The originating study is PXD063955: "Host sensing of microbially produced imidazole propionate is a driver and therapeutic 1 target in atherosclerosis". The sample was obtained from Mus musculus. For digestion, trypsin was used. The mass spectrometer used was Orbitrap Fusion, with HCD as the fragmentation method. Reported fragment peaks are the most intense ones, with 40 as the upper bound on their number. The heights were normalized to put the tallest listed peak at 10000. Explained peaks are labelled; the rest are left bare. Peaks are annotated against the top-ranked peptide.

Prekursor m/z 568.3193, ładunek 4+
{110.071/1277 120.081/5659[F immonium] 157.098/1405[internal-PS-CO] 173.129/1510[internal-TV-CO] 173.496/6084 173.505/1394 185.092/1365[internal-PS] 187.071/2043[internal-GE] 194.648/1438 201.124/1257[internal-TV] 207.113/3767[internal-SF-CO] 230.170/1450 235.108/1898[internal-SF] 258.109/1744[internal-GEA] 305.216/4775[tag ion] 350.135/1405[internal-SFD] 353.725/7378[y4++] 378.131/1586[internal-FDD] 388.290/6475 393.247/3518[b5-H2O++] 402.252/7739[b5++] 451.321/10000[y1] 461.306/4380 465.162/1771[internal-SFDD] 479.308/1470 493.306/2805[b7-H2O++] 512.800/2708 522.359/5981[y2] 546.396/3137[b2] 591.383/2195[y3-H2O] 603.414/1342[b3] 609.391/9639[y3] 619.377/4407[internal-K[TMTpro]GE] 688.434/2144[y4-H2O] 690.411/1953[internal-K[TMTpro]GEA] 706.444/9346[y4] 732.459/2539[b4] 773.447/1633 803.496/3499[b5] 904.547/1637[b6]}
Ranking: {"LK[TMTpro]GEATVSFDDPPSAK[TMTpro]": "near certain, 99%"}
Calculated monoisotopic mass: 2269.2451 Da
Precursor error: +1.3 ppm
Intensity explained: 79%
Bonds covered: 9 of 15
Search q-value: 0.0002
Neutral mass: 2269.248 Da